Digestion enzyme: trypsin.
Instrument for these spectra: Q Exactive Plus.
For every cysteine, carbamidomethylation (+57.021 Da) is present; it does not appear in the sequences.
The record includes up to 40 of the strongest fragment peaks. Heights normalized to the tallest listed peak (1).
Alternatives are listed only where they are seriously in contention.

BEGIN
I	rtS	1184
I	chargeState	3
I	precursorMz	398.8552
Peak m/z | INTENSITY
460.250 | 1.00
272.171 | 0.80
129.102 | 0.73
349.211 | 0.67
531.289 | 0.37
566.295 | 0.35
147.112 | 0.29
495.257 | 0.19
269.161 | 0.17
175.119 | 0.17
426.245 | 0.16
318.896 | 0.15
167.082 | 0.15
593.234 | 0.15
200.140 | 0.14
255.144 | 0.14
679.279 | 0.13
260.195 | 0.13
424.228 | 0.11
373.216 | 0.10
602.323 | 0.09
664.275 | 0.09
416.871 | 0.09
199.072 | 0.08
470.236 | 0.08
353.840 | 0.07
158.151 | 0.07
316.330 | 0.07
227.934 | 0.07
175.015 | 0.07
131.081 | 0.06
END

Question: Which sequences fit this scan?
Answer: KAS[+79.9663]PEAASTPR, very high

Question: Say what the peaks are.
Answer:
| m/z | ion |
|---|---|
| 175.119 | y1 |
| 200.140 | b2 |
| 255.144 | y2-NH3 |
| 269.161 | b3-H3PO4 |
| 272.171 | y2 |
| 373.216 | y3 |
| 460.250 | y4 |
| 495.257 | b5-H3PO4 |
| 531.289 | y5 |
| 566.295 | b6-H3PO4 |
| 593.234 | b5 |
| 602.323 | y6 |
| 664.275 | b6 |

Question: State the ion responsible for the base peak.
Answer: At m/z 460.250 the ion is y4, which denotes the last 4 residues (STPR), charge 1+.

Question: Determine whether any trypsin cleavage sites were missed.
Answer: Yes; the enzyme missed 1, after K1.

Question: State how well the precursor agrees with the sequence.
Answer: The m/z should be 398.8553 in theory, so the error is -0.3 ppm.

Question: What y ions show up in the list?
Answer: y1, y2, y3, y4, y5 and y6.